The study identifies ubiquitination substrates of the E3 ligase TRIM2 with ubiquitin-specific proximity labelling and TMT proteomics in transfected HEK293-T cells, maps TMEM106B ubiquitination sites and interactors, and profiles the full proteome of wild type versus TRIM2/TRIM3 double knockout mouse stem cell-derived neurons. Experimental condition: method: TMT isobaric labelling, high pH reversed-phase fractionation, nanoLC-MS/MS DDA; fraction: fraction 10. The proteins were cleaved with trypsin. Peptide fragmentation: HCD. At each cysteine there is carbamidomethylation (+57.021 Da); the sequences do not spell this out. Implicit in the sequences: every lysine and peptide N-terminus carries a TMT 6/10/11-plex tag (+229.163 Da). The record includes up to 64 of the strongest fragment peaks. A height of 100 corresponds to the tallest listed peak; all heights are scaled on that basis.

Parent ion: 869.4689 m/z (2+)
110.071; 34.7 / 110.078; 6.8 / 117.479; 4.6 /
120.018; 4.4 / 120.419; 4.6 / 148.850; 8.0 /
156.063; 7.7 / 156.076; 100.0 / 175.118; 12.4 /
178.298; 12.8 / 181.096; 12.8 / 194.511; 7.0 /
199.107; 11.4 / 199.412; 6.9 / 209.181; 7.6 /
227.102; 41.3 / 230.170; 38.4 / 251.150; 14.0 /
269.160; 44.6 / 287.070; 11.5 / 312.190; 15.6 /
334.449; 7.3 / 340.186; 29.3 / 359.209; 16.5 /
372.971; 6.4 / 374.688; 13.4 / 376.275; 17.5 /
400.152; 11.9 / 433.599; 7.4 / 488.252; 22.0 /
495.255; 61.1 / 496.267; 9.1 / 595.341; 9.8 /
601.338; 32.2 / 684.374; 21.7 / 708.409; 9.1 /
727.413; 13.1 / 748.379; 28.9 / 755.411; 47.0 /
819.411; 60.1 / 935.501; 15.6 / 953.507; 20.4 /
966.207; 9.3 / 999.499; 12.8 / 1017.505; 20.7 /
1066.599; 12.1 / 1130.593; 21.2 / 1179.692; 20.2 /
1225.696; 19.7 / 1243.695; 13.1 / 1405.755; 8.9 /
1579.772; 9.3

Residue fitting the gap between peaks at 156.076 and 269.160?
Difference 113.084, in line with leucine or isoleucine (L/I) (residue mass 113.084).

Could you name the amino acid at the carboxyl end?
H, histidine.

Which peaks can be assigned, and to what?
156.076 -> y1 +H; 269.160 -> y2 +L; 495.255 -> y4 +PE; 359.209 -> b1 +E; 488.252 -> b2 +E; 601.338 -> b3 +L; 748.379 -> b4 +M[+15.9949]; 819.411 -> b5 +A; 1017.505 -> b7 +PT; 1130.593 -> b8 +L; 251.150 -> y2-H2O; 684.374 -> b4-CH4SO; 755.411 -> b5-CH4SO; 953.507 -> b7-CH4SO; 999.499 -> b7-H2O; 1066.599 -> b8-CH4SO; 181.096 -> int(PT-H2O); 199.107 -> int(PT); 227.102 -> int(PE); 312.190 -> int(PTL); 340.186 -> int(LPE); 110.071 -> imm(H); 230.170 -> intact tag

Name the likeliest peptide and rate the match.
EELM[+15.9949]APTLLPELH, 0.99

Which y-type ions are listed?
y1, y2 and y4.

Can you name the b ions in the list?
b1, b2, b3, b4, b5, b7 and b8.

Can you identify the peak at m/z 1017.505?
That peak, m/z 1017.505, is b7: the first 7 residues (EELMAPT), charge 1+.

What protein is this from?
Anaphase-promoting complex subunit 1 (ANAPC1, Q9H1A4, Homo sapiens), residues 1649 to 1661 (other genes whose proteins hold it: 1).